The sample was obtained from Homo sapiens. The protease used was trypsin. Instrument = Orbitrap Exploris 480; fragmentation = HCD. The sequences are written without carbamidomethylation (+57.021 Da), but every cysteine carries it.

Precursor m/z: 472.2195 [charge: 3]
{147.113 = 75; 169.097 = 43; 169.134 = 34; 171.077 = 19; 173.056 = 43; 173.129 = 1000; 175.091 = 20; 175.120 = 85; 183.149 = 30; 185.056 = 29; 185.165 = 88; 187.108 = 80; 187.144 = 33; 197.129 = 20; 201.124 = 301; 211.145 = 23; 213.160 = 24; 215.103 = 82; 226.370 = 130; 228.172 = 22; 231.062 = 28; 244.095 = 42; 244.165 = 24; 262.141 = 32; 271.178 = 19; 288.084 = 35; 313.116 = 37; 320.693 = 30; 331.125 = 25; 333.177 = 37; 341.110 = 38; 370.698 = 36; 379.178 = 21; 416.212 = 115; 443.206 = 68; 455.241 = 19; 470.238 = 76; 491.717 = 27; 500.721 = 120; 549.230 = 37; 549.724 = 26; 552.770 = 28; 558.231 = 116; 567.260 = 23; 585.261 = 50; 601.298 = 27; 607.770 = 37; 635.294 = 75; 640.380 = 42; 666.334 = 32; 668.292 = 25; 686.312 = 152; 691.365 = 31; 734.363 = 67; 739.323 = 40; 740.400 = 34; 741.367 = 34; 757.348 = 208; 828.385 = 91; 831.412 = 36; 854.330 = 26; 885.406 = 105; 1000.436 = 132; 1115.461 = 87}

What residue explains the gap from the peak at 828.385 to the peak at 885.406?
The spacing comes out at 57.021. That corresponds to glycine (G), residue mass 57.021.

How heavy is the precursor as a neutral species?
It is 1413.637 Da, since (m/z − 1.00728) × 3 gives that value.

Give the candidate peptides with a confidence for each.
SLVDN[Deamidated]GAATDHADK 0.99

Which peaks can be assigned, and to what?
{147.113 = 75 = y1; 169.097 = 43 = unknown; 169.134 = 34 = unknown; 171.077 = 19 = unknown; 173.056 = 43 = internal-N[Deamidated]G; 173.129 = 1000 = a2; 175.091 = 20 = unknown; 175.120 = 85 = unknown; 183.149 = 30 = unknown; 185.056 = 29 = unknown; 185.165 = 88 = internal-LV-CO; 187.108 = 80 = internal-VD-CO; 187.144 = 33 = unknown; 197.129 = 20 = unknown; 201.124 = 301 = b2; 211.145 = 23 = unknown; 213.160 = 24 = internal-LV; 215.103 = 82 = internal-VD; 226.370 = 130 = unknown; 228.172 = 22 = unknown; 231.062 = 28 = internal-DN[Deamidated]; 244.095 = 42 = internal-N[Deamidated]GA; 244.165 = 24 = unknown; 262.141 = 32 = y2; 271.178 = 19 = unknown; 288.084 = 35 = internal-DN[Deamidated]G; 313.116 = 37 = unknown; 320.693 = 30 = unknown; 331.125 = 25 = unknown; 333.177 = 37 = y3; 341.110 = 38 = unknown; 370.698 = 36 = unknown; 379.178 = 21 = y7 2+; 416.212 = 115 = unknown; 443.206 = 68 = y9 2+; 455.241 = 19 = unknown; 470.238 = 76 = y4; 491.717 = 27 = y10-H2O 2+; 500.721 = 120 = y10 2+; 549.230 = 37 = y11-H2O 2+; 549.724 = 26 = y11-NH3 2+; 552.770 = 28 = unknown; 558.231 = 116 = y11 2+; 567.260 = 23 = unknown; 585.261 = 50 = y5; 601.298 = 27 = unknown; 607.770 = 37 = y12 2+; 635.294 = 75 = unknown; 640.380 = 42 = unknown; 666.334 = 32 = unknown; 668.292 = 25 = unknown; 686.312 = 152 = y6; 691.365 = 31 = unknown; 734.363 = 67 = unknown; 739.323 = 40 = unknown; 740.400 = 34 = unknown; 741.367 = 34 = unknown; 757.348 = 208 = y7; 828.385 = 91 = y8; 831.412 = 36 = unknown; 854.330 = 26 = unknown; 885.406 = 105 = y9; 1000.436 = 132 = y10; 1115.461 = 87 = y11}